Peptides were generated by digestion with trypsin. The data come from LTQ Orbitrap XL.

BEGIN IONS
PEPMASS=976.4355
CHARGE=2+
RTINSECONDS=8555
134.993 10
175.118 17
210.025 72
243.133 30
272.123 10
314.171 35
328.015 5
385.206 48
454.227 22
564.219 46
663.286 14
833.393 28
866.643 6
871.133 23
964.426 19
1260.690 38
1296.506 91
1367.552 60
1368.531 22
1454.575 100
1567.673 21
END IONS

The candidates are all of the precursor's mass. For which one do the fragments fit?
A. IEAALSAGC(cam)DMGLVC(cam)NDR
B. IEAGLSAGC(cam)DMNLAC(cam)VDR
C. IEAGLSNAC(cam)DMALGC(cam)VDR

Which one? A, IEAALSAGC(cam)DMGLVC(cam)NDR. Matched b and y ions per candidate: 12 for A, 3 for B and 3 for C.

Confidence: very high
Interpreted peaks: y1 175.118, b2 243.133, internal EAA 272.123, b3 314.171, b4 385.206, y4 564.219, y5 663.286, y7 833.393, y8 964.426, y11 1296.506, y12 1367.552, y13 1454.575, y14 1567.673